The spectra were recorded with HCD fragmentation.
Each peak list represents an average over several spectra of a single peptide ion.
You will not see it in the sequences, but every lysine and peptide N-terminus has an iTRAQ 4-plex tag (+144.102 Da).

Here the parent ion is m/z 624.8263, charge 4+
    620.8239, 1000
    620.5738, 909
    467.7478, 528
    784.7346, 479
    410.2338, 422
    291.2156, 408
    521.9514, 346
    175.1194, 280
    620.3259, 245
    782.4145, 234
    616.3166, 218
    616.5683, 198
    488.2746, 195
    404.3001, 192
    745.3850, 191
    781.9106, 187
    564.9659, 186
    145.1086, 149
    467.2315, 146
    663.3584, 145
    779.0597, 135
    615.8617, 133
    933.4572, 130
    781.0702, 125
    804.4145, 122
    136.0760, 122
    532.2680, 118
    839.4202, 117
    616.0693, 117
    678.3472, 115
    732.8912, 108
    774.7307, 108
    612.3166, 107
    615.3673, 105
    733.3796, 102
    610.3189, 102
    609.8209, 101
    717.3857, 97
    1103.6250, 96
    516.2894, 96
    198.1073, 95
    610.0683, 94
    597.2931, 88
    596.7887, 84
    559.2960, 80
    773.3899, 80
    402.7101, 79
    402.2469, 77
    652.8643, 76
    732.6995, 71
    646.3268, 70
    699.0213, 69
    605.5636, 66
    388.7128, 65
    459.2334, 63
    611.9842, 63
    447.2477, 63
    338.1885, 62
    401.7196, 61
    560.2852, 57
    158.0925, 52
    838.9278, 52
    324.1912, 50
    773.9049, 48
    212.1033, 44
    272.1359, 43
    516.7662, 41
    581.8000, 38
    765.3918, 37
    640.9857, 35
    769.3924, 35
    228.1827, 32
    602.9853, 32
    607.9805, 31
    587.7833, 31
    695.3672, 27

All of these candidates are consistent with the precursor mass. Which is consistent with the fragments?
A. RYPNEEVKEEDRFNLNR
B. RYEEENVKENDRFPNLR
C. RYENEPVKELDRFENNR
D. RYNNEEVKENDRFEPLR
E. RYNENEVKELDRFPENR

Answer: A
For the b and y ions, the match counts are 27 for A, 9 for B, 17 for C, 7 for D and 14 for E.

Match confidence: 99%
Fragment ions: 175.1194 y(1) | 402.2469 y(3) | 516.2894 y(4) | 663.3584 y(5) | 410.2338 y(6)^2 | 467.7478 y(7)^2 | 532.2680 y(8)^2 | 596.7887 y(9)^2 | 732.8912 y(10)^2 | 521.9514 y(11)^3 | 564.9659 y(12)^3 | 607.9805 y(13)^3 | 678.3472 y(15)^3 | 732.6995 y(16)^3 | 338.1885 b(4)^2 | 804.4145 b(5) | 402.7101 b(5)^2 | 933.4572 b(6) | 467.2315 b(6)^2 | 516.7662 b(7)^2 | 652.8643 b(8)^2 | 717.3857 b(9)^2 | 781.9106 b(10)^2 | 839.4202 b(11)^2 | 611.9842 b(12)^3 | 699.0213 b(14)^3 | 774.7307 b(16)^3 | 158.0925 y(1)-NH3 | 272.1359 y(2)-NH3 | 646.3268 y(5)-NH3 | 401.7196 y(6)-NH3^2 | 459.2334 y(7)-NH3^2 | 587.7833 y(9)-H2O^2 | 773.9049 y(11)-NH3^2 | 447.2477 b(2)-NH3 | 773.3899 b(10)-NH3^2 | 620.3259 precursor-H2O^4 | 620.5738 precursor-NH3^4 | 212.1033 int(PN) | 136.0760 immonium Y | 145.1086 tag ion | 597.2931 y(9)^2 13C | 612.3166 b(12)^3 13C | 620.8239 precursor-NH3^4 13C | 782.4145 b(10)^2 13C